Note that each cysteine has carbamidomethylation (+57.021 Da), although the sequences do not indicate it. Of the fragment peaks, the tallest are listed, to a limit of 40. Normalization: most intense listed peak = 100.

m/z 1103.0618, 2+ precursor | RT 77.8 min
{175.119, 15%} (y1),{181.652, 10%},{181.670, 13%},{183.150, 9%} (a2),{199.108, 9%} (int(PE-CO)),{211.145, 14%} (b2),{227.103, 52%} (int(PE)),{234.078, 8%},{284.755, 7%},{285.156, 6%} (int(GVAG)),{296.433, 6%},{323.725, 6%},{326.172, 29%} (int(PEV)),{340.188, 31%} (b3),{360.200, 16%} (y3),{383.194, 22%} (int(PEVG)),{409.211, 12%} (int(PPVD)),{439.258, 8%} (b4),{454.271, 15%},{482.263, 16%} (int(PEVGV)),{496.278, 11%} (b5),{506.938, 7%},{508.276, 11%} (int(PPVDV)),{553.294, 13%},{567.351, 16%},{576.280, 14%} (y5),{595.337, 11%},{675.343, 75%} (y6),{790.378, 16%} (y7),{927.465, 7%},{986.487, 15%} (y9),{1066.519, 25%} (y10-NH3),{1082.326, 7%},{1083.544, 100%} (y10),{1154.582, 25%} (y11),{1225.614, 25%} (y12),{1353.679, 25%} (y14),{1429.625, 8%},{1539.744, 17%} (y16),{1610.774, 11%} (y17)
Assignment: LPEVGVAGEGAAAPPVDVSEANR (prob. 0.99)
Precursor error: +0.8 ppm
Cleavages seen: 16 of 22
Protein: NAD-specific glutamate dehydrogenase (gdh, O53203)

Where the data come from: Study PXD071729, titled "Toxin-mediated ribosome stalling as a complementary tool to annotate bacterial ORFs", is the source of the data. Taxonomy: Mycobacterium tuberculosis H37Rv. The enzyme used for digestion was trypsin. Acquired on Orbitrap Eclipse.